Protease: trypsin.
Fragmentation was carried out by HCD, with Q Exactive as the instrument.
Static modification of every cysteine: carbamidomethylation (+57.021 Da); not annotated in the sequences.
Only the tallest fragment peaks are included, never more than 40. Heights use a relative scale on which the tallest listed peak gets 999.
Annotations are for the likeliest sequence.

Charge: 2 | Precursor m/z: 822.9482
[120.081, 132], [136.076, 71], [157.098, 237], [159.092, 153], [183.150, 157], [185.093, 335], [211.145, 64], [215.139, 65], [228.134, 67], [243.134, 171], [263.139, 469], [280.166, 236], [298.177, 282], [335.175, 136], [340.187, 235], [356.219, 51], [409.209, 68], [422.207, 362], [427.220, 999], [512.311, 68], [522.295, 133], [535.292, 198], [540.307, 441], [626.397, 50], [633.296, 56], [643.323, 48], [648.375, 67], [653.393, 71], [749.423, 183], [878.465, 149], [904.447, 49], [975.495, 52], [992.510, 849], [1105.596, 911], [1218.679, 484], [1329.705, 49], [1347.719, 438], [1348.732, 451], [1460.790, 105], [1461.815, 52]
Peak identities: 335.175 y3 +GMK | 422.207 y4 +S | 535.292 y5 +L | 648.375 y6 +L | 749.423 y7 +T | 878.465 y8 +E | 992.510 y9 +N | 1105.596 y10 +I | 1218.679 y11 +I | 1347.719 y12 +E | 185.093 b2 +SP | 298.177 b3 +I | 427.220 b4 +E | 540.307 b5 +I | 653.393 b6 +I | 1329.705 y12-H2O | 280.166 b3-H2O | 409.209 b4-H2O | 522.295 b5-H2O | 157.098 a2 | 512.311 a5 | 183.150 int. PI-CO | 211.145 int. PI | 215.139 int. TL | 228.134 int. IN | 243.134 int. IE | 340.187 int. PIE | 356.219 int. IEI | 1348.732 y12 isotope
Best hit: SPIEIINETLLSGMK
Match confidence: confident, 99%
PTMs: none
Calculated mass: 1643.8804 Da
Precursor error: +0.9 ppm
Explained intensity: 87%
Cleavages seen: 11 of 14
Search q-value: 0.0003
Order taken from the database: S1-P2, G13-K15